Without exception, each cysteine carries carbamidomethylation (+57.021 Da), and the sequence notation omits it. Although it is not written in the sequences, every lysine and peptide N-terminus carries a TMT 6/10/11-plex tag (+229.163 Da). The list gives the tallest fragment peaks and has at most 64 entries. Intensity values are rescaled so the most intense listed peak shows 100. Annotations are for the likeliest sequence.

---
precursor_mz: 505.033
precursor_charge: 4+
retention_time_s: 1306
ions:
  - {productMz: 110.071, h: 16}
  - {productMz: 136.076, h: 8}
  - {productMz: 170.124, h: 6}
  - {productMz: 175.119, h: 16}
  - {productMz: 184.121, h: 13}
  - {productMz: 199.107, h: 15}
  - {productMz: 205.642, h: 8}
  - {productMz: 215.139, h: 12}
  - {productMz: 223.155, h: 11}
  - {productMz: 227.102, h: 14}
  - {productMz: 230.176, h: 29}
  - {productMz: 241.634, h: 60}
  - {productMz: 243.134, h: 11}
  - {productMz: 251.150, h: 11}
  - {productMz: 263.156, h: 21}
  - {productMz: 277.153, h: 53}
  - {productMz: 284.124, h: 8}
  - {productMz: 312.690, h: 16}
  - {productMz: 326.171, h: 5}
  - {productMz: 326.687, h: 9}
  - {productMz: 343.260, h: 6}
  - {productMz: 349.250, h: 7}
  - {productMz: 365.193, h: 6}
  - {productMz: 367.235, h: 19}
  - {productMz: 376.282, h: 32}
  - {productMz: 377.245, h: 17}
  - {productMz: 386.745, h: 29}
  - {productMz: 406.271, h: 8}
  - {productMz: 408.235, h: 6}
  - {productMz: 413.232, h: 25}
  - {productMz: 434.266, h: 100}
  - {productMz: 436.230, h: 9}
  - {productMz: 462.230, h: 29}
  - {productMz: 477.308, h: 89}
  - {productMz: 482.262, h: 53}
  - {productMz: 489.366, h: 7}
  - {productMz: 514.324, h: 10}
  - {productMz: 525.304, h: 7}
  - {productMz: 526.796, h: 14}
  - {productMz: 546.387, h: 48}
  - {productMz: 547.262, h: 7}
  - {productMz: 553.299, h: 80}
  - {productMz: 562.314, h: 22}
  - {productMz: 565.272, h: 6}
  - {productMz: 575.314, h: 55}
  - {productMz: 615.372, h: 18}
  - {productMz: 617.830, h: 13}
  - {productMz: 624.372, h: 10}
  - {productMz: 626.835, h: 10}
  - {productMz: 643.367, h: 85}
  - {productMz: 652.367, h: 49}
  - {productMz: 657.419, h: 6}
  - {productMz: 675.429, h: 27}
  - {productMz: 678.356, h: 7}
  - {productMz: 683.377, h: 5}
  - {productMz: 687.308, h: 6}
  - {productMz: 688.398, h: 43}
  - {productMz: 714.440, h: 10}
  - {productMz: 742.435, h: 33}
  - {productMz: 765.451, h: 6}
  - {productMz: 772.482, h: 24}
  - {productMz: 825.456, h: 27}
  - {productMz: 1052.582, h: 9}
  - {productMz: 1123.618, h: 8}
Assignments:
- imm. H, 110.071
- y1, 175.119
- b1 2+, 184.121
- internal LE-CO, 215.139
- internal LH-CO, 223.155
- b2 2+, 241.634
- internal LE, 243.134
- internal LH, 251.150
- b3 2+, 277.153
- b4 2+, 326.687
- internal GGLH, 365.193
- y7 2+, 413.232
- y4, 462.230
- b2, 482.262
- a3, 525.304
- y10 2+, 526.796
- b3, 553.299
- y11 2+, 562.314
- y5, 575.314
- y12-H2O 2+, 617.830
- y12 2+, 626.835
- b4, 652.367
- y13 2+, 683.377
- y6, 688.398
- b5, 765.451
- y7, 825.456
- y10, 1052.582
- y11, 1123.618
Proposed peptide: HDAVLEAGGLHIIGTER, very strong, 99%
Molecular formula: C85[13C]4H146N25[15N]O27
Calculated monoisotopic mass: 2016.0955 Da
Intensity explained: 47%
Bond coverage: 12 of 16
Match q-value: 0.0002
Protein match: Protein translocase subunit SecA (secA, P10408)
Location: 545-561
Species: Escherichia coli
Measured neutral mass: 2016.103 Da

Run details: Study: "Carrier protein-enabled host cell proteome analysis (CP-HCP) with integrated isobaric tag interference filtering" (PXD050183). Species of origin: Escherichia coli. The study tests how a high-abundance recombinant protein (BSA) interferes with quantification of E. coli host cell proteins in TMT-multiplexed carrier-proteome experiments. It compares MS2 and MS3 (SPS with real-time search) acquisition methods and introduces an interference detection channel to flag co-isolation and co-fragmentation. The sample: strain: DH5-alpha; material: cell lysate digest; medium: LB broth. Protease: trypsin. MS2 spectra: HCD, acquired on Orbitrap Fusion.